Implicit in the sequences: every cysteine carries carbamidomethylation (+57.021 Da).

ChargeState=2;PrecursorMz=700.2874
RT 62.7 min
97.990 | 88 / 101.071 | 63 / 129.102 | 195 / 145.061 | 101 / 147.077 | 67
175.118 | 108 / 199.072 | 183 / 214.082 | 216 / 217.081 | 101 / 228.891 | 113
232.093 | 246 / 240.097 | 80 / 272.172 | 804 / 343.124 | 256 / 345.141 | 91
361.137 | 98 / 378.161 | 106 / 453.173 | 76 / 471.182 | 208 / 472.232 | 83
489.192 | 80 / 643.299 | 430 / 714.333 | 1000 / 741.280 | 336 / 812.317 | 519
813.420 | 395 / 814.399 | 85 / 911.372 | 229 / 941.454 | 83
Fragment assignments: {"175.118": "y1 +R", "272.172": "y2 +P", "741.280": "y6", "812.317": "y7 +A", "911.372": "y8 +V", "145.061": "b2 +SG", "232.093": "b3 +S", "361.137": "b4 +E", "489.192": "b5 +Q", "472.232": "y4-H3PO4", "643.299": "y6-H3PO4", "714.333": "y7-H3PO4", "941.454": "y9-H3PO4", "214.082": "b3-H2O", "343.124": "b4-H2O", "471.182": "b5-H2O", "199.072": "int. SE-H2O", "217.081": "int. SE", "345.141": "int. SEQ", "101.071": "imm Q"}
ID: SGSEQVAGNMS[Phospho]PR
Confidence: 99%
Lower-ranked matches: -
Formula: C51H87N18O24PS
Theoretical neutral mass: 1398.5599 Da
Error: +0.3 ppm
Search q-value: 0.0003
From protein: DNA replication licensing factor mcm-4 (mcm-4, Q95XQ8)
Neutral mass: 1398.560 Da
Residues whose order the peaks leave open: S1-G2, G8-S11

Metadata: This sample is of Caenorhabditis elegans origin. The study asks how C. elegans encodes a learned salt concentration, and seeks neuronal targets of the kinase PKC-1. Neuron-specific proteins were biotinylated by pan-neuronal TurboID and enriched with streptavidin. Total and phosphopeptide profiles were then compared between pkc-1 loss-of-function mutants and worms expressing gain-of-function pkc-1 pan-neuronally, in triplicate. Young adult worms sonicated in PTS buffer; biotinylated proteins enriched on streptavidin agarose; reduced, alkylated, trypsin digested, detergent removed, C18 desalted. The protease used was trypsin. Mass spectrometer: Q Exactive HF. Fragmentation method: HCD.